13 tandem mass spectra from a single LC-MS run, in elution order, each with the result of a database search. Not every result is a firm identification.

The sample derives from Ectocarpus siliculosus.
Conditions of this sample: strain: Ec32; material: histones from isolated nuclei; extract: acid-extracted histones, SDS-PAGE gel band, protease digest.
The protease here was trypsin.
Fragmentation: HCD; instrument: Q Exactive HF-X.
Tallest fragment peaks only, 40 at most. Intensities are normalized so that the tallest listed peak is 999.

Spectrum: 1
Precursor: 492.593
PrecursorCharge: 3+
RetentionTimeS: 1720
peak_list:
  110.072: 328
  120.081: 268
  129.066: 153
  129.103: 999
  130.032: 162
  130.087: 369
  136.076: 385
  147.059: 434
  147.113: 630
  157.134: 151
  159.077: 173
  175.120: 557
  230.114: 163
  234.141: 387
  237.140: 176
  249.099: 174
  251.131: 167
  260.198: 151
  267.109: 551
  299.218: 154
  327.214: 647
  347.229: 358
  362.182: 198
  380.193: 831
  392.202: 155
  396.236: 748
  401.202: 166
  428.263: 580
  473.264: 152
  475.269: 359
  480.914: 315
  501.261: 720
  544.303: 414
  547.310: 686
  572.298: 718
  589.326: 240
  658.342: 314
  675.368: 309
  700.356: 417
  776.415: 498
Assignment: RGLC[+71.0371]AQTQAESLK (highly likely)
Monoisotopic mass: 1474.7562 Da | Bonds covered: 9 of 12 | Species: Ectocarpus siliculosus | Precursor neutral mass: 1474.757 Da
Explained peaks:
| m/z | ion |
|---|---|
| 129.103 | y1-H2O |
| 130.087 | y1-NH3 |
| 147.113 | y1 |
| 230.114 | internal QT |
| 251.131 | b4 2+ |
| 260.198 | y2 |
| 299.218 | a3 |
| 327.214 | b3 |
| 347.229 | y3 |
| 392.202 | b7-H2O 2+ |
| 401.202 | b7 2+ |
| 473.264 | a4 |
| 501.261 | b4 |
| 544.303 | a5 |
| 547.310 | y5 |
| 572.298 | b5 |
| 658.342 | y6-NH3 |
| 675.368 | y6 |
| 700.356 | b6 |
| 776.415 | y7 |

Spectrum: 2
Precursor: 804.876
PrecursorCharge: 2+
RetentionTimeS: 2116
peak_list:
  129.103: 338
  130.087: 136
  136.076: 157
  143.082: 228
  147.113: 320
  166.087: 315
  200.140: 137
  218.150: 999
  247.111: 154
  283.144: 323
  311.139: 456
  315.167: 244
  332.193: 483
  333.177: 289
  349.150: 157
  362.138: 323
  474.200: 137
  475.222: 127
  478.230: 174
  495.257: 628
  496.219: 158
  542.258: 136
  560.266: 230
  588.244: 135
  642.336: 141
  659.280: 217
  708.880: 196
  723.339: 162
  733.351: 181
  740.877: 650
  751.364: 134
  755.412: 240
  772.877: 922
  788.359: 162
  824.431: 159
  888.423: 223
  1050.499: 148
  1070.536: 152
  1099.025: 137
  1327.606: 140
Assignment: VM[+15.9949]DLM[+31.9898]VHMATVDAK (less likely); else VMDLM[+31.9898]VHM[+15.9949]ATVDAK (less likely)
Same sequence; the site is what is uncertain.
Precursor neutral mass: 1607.737 Da
Explained peaks (first sequence):
| m/z | ion |
|---|---|
| 129.103 | y1-H2O |
| 130.087 | y1-NH3 |
| 147.113 | y1 |
| 200.140 | y2-H2O |
| 218.150 | y2 |
| 247.111 | b2 |
| 315.167 | y3-H2O |
| 333.177 | y3 |
| 362.138 | b3 |
| 475.222 | b4 |
| 772.877 | precursor-CH4SO 2+ |
| 1327.606 | b12-CH4SO |

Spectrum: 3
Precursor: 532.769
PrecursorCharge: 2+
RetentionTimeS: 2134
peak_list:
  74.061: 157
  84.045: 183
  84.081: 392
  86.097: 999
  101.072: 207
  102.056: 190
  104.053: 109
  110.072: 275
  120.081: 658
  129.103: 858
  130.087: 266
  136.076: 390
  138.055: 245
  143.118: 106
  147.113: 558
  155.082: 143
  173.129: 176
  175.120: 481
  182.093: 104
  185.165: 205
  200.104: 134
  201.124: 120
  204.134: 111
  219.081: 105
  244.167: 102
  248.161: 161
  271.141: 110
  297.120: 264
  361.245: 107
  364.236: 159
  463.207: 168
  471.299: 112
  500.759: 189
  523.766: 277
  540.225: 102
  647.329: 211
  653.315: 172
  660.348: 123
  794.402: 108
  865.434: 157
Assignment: QAAFIAGGC[+71.0371]R (more likely than not)
Precursor neutral mass: 1063.523 Da
Explained peaks:
| m/z | ion |
|---|---|
| 84.045 | Q-NH3 immonium |
| 86.097 | L/I immonium |
| 101.072 | a1 |
| 120.081 | F immonium |
| 175.120 | y1 |
| 182.093 | b2-H2O |
| 200.104 | b2 |
| 271.141 | b3 |
| 463.207 | y4 |
| 523.766 | precursor-H2O 2+ |
| 647.329 | y6 |
| 794.402 | y7 |
| 865.434 | y8 |

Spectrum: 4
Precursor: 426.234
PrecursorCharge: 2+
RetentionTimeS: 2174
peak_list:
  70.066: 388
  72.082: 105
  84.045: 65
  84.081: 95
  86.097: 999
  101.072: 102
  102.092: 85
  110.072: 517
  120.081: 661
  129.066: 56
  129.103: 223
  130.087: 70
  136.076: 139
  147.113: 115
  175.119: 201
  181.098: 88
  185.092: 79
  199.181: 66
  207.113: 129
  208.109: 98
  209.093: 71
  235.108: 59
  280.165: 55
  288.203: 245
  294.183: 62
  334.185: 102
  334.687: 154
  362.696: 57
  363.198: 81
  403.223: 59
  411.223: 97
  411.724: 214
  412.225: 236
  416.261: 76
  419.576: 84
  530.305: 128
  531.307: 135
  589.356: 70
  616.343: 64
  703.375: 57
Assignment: GATGAISFK (less likely)
Precursor neutral mass: 850.453 Da
Explained peaks:
| m/z | ion |
|---|---|
| 84.081 | K-NH3 immonium |
| 86.097 | L/I immonium |
| 101.072 | a2 |
| 120.081 | F immonium |
| 129.066 | b2 |
| 129.103 | y1-H2O |
| 130.087 | y1-NH3 |
| 147.113 | y1 |
| 294.183 | y2 |
| 363.198 | y3-H2O |

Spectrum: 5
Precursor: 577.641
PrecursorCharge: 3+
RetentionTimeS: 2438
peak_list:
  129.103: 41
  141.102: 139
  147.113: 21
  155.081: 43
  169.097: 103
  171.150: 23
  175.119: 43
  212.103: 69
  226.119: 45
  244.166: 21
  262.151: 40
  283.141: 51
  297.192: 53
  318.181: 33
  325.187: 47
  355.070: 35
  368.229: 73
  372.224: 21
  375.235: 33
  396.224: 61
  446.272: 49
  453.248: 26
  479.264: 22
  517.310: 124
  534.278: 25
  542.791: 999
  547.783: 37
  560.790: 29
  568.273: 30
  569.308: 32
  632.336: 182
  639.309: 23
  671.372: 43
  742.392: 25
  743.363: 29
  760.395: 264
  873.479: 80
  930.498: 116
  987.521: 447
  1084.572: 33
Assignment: AAPAAPAAPEAAAPTTPQK (about even)
Precursor neutral mass: 1729.901 Da
Explained peaks:
| m/z | ion |
|---|---|
| 129.103 | y1-H2O |
| 147.113 | y1 |
| 372.224 | y3 |
| 479.264 | b6 |
| 671.372 | y6 |

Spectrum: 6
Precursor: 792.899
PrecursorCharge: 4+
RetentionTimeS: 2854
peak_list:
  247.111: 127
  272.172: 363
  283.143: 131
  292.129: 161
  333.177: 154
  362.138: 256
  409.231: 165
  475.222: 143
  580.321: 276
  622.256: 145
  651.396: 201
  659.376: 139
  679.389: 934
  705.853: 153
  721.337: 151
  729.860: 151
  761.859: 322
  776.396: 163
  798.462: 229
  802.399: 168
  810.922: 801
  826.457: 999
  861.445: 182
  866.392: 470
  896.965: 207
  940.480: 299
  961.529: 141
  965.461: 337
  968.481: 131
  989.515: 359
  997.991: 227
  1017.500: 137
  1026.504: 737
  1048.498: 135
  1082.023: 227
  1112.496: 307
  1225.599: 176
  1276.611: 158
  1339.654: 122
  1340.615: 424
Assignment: SLNSTDLLATTGDYLRLW[+3.9949]SVDEQEPGGVK (less likely)
Precursor neutral mass: 3167.567 Da
Explained peaks:
| m/z | ion |
|---|---|
| 802.399 | y14 2+ |
| 861.445 | b16 2+ |
| 940.480 | y16 2+ |
| 997.991 | y17 2+ |
| 1017.500 | y18-H2O 2+ |
| 1026.504 | y18 2+ |

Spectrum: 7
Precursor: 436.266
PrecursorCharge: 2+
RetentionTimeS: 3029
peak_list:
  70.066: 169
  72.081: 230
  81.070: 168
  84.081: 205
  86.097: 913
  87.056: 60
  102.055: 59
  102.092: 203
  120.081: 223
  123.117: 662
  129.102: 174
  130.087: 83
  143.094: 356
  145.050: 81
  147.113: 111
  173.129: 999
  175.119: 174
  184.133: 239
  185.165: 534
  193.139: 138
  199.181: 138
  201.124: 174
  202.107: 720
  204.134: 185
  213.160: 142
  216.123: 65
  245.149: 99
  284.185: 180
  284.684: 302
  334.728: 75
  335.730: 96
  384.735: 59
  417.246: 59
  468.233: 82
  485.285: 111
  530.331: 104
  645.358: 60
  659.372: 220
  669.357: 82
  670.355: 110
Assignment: no peptide assigned
Precursor neutral mass: 870.517 Da

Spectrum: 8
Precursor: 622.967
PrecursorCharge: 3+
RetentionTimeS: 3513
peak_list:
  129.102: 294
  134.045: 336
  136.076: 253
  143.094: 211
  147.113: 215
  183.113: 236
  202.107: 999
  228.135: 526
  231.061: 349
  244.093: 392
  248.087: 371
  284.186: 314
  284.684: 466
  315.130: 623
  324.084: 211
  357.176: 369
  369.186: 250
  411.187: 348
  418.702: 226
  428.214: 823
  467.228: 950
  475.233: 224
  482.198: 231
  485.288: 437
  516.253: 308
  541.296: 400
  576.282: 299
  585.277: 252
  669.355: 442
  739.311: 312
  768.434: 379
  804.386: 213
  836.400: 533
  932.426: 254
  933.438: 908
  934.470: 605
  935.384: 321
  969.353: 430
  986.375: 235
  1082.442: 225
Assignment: INEALQVLSEHQQEN[+0.9840]N (highly likely); else INEALQVLSEHQQENN[+0.9840] (less likely)
Same sequence; the site is what is uncertain.
Monoisotopic mass: 1865.8755 Da | Bonds covered: 7 of 15 | Species: Ectocarpus siliculosus | Precursor neutral mass: 1865.879 Da
Explained peaks (first sequence):
| m/z | ion |
|---|---|
| 228.135 | b2 |
| 231.061 | y2-NH3 |
| 248.087 | y2 |
| 315.130 | internal NEA |
| 357.176 | b3 |
| 411.187 | b4-NH3 |
| 428.214 | b4 |
| 482.198 | internal SEHQ |
| 541.296 | b5 |
| 669.355 | b6 |
| 969.353 | y8-NH3 |
| 986.375 | y8 |
| 1082.442 | y9-NH3 |

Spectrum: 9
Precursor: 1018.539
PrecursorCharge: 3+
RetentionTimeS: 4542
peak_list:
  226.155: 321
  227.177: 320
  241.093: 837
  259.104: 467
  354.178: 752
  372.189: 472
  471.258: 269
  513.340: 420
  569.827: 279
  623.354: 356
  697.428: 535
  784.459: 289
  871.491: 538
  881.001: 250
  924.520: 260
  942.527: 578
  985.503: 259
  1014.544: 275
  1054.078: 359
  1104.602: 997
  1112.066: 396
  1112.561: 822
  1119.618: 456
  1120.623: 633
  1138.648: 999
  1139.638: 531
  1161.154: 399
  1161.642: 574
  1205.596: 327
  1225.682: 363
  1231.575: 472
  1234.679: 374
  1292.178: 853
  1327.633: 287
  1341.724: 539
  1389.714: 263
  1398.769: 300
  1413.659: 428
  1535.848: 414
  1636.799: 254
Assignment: NGSLVDFITSTASPKPAAASPVASSP[+15.9949]APVAVK (more likely than not)
Precursor neutral mass: 3052.595 Da
Explained peaks:
| m/z | ion |
|---|---|
| 226.155 | internal PK |
| 241.093 | b3-H2O |
| 259.104 | b3 |
| 354.178 | b4-H2O |
| 372.189 | b4 |
| 471.258 | b5 |
| 513.340 | y5 |
| 569.827 | y12 2+ |
| 697.428 | y7 |
| 784.459 | y8 |
| 871.491 | y9 |
| 881.001 | y19 2+ |
| 924.520 | y20 2+ |
| 942.527 | y10 |
| 1054.078 | y23 2+ |
| 1104.602 | y24 2+ |
| 1138.648 | y12 |
| 1225.682 | y13 |
| 1234.679 | y26 2+ |
| 1341.724 | y28 2+ |
| 1535.848 | y17 |

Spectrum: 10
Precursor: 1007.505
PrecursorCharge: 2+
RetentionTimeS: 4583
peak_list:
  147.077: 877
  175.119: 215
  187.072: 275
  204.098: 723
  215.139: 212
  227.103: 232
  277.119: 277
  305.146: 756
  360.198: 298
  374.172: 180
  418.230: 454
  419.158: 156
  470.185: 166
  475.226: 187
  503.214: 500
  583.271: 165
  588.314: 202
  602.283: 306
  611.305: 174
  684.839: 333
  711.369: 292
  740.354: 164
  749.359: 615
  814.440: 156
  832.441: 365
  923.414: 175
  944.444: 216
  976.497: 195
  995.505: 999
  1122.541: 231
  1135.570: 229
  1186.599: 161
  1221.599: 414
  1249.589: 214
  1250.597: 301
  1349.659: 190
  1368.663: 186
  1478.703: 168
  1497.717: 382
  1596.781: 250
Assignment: VSTSSLKEYPEFEVLTGQ (almost certain)
Monoisotopic mass: 2012.9943 Da | Bonds covered: 9 of 17 | Species: Ectocarpus siliculosus | Precursor neutral mass: 2012.995 Da
Explained peaks:
| m/z | ion |
|---|---|
| 147.077 | y1 |
| 187.072 | y2-NH3 |
| 204.098 | y2 |
| 215.139 | internal LT |
| 227.103 | internal PE |
| 277.119 | internal EF |
| 305.146 | y3 |
| 374.172 | internal PEF |
| 418.230 | y4 |
| 503.214 | internal PEFE |
| 602.283 | internal PEFEV |
| 611.305 | b11 2+ |
| 684.839 | b12 2+ |
| 740.354 | b13-H2O 2+ |
| 749.359 | b13 2+ |
| 832.441 | b8 |
| 995.505 | b9 |
| 1221.599 | b11 |
| 1368.663 | b12 |
| 1497.717 | b13 |
| 1596.781 | b14 |

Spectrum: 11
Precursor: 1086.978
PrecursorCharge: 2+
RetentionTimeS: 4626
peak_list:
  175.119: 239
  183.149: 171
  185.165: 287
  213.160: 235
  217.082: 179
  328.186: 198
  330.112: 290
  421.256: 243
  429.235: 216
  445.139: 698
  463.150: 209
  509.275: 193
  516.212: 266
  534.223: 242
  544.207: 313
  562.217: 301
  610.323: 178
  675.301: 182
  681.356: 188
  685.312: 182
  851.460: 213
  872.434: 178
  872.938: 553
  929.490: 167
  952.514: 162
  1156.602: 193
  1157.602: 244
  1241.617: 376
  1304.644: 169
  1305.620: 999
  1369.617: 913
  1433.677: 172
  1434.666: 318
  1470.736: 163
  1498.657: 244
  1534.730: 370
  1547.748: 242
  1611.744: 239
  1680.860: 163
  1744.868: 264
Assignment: EAM[+15.9949]DVLEPMM[+31.9898]EDVVDFVR (less likely); else EAM[+15.9949]DVLEPM[+31.9898]MEDVVDFVR (less likely)
Same sequence; the site is what is uncertain.
Precursor neutral mass: 2171.941 Da
Explained peaks (first sequence):
| m/z | ion |
|---|---|
| 175.119 | y1 |
| 328.186 | internal DVL |
| 330.112 | b3-H2O |
| 421.256 | y3 |
| 445.139 | b4-H2O |
| 463.150 | b4 |
| 534.223 | a5 |
| 544.207 | b5-H2O |
| 562.217 | b5 |
| 675.301 | b6 |
| 685.312 | y11 2+ |
| 1369.617 | y11 |
| 1498.657 | y12 |
| 1611.744 | y13 |

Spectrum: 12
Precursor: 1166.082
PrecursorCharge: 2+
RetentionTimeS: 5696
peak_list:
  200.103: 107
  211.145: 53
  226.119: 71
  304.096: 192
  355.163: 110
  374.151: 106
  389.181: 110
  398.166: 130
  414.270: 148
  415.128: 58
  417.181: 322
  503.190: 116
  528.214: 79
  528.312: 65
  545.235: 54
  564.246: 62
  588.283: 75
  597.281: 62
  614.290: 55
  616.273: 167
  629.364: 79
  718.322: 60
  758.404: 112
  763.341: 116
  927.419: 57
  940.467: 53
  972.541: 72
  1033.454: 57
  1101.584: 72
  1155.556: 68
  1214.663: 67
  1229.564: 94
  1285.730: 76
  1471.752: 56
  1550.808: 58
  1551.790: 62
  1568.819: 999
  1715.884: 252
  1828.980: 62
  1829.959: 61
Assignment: AQC[+71.0371]ELFPADALETLETNPLGK (highly likely)
Monoisotopic mass: 2330.1464 Da | Bonds covered: 13 of 20 | Species: Ectocarpus siliculosus | Precursor neutral mass: 2330.149 Da
Explained peaks:
| m/z | ion |
|---|---|
| 200.103 | b2 |
| 211.145 | internal PL |
| 304.096 | internal C[+71.0371]E |
| 355.163 | internal PADA |
| 374.151 | b3 |
| 414.270 | y4 |
| 417.181 | internal C[+71.0371]EL |
| 503.190 | b4 |
| 528.312 | y5 |
| 545.235 | internal QC[+71.0371]EL |
| 564.246 | internal C[+71.0371]ELF |
| 588.283 | a5 |
| 616.273 | b5 |
| 629.364 | y6 |
| 758.404 | y7 |
| 763.341 | b6 |
| 972.541 | y9 |
| 1101.584 | y10 |
| 1214.663 | y11 |
| 1471.752 | y14 |
| 1550.808 | y15-H2O |
| 1551.790 | y15-NH3 |
| 1568.819 | y15 |
| 1715.884 | y16 |
| 1828.980 | y17 |

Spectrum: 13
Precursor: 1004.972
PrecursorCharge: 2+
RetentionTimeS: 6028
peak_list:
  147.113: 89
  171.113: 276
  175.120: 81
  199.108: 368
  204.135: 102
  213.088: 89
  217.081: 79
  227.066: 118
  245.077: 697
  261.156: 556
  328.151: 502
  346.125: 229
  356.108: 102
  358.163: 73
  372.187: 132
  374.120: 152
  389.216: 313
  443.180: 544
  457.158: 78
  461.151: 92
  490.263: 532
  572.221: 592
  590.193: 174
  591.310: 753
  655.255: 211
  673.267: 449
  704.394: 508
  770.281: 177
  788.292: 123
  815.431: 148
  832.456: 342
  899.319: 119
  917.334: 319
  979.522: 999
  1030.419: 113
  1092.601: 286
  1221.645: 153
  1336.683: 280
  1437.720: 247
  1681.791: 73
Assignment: [+27.9949]-GIEDETDEIFQLTTQGGK (highly likely)
Monoisotopic mass: 2007.9273 Da | Bonds covered: 16 of 17 | Species: Ectocarpus siliculosus | Precursor neutral mass: 2007.929 Da
Explained peaks:
| m/z | ion |
|---|---|
| 147.113 | y1 |
| 171.113 | a2 |
| 199.108 | b2 |
| 204.135 | y2 |
| 217.081 | internal TD |
| 227.066 | internal ED-H2O |
| 245.077 | internal ED |
| 261.156 | y3 |
| 328.151 | b3 |
| 346.125 | internal DET |
| 356.108 | internal EDE-H2O |
| 358.163 | internal IED |
| 372.187 | y4-NH3 |
| 374.120 | internal EDE |
| 389.216 | y4 |
| 443.180 | b4 |
| 461.151 | internal DETD |
| 490.263 | y5 |
| 572.221 | b5 |
| 591.310 | y6 |
| 655.255 | b6-H2O |
| 673.267 | b6 |
| 704.394 | y7 |
| 770.281 | b7-H2O |
| 788.292 | b7 |
| 815.431 | y8-NH3 |
| 832.456 | y8 |
| 899.319 | b8-H2O |
| 917.334 | b8 |
| 979.522 | y9 |
| 1030.419 | b9 |
| 1092.601 | y10 |
| 1221.645 | y11 |
| 1336.683 | y12 |
| 1437.720 | y13 |
| 1681.791 | y15 |